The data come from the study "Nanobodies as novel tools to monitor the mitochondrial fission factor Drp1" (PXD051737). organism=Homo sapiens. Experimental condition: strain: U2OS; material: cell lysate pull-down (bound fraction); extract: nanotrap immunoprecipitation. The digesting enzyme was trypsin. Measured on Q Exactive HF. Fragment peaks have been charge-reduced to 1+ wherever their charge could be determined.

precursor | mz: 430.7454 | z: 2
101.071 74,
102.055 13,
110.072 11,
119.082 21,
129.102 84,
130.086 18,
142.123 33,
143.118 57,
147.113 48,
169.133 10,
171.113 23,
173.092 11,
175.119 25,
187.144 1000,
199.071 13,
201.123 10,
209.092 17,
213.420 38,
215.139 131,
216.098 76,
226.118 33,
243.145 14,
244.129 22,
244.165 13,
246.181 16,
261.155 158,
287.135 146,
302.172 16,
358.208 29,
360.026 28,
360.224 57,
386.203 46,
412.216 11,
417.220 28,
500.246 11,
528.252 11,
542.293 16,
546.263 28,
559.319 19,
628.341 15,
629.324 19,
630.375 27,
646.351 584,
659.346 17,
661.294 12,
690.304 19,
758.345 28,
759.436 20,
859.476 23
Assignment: TISQAVNK
Conf.: confident
Mods: none
Precursor mass error: -0.1 ppm
Backbone bonds with an ion: 6 of 7
From protein: Nck-associated protein 1 (NCKAP1, Q9Y2A7)
Protein's organism: Homo sapiens
Observed mass: 859.476 Da
Residues the ladder does not order: Q4-A5
Peaks accounted for: 147.113 [y1], 261.155 [y2], 360.224 [y3], 559.319 [y5], 646.351 [y6], 759.436 [y7], 215.139 [b2], 302.172 [b3], 129.102 [y1-H2O], 130.086 [y1-NH3], 243.145 [y2-H2O], 244.129 [y2-NH3], 542.293 [y5-NH3], 628.341 [y6-H2O], 629.324 [y6-NH3], 412.216 [b4-H2O], 187.144 [a2], 143.118 [internal AV-CO], 171.113 [internal AV], 201.123 [internal IS], 216.098 [internal SQ], 287.135 [internal SQA], 386.203 [internal SQAV], 101.071 [immonium Q]